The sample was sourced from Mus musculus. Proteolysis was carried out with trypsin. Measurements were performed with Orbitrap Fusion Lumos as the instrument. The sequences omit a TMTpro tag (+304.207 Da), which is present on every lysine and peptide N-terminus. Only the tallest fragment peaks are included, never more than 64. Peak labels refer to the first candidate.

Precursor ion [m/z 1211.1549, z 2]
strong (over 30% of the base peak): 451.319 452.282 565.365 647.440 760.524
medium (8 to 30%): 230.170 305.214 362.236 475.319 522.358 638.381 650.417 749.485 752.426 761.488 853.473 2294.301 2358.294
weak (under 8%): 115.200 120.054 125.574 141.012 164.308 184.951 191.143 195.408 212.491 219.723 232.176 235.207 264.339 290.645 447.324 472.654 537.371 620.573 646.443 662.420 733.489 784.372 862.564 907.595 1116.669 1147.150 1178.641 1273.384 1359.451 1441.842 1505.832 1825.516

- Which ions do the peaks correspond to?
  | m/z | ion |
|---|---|
| 451.319 | y1 |
| 522.358 | y2 |
| 650.417 | y3 |
| 749.485 | y4 |
| 862.564 | y5 |
| 362.236 | b1 |
| 475.319 | b2 |
| 638.381 | b3 |
| 752.426 | b4 |
| 853.473 | b5 |
| 1178.641 | b8 |
| 447.324 | a2 |
| 305.214 | cleaved tag |

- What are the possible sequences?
  GIYNTPLDM(+15.99)M(+15.99)SIVQAK [99%]

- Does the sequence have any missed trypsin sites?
  No, none.

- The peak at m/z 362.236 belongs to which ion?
  m/z 362.236 is labelled b1, which refers to the first residue (G), charge 1+.

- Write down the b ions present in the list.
  b1, b2, b3, b4, b5 and b8.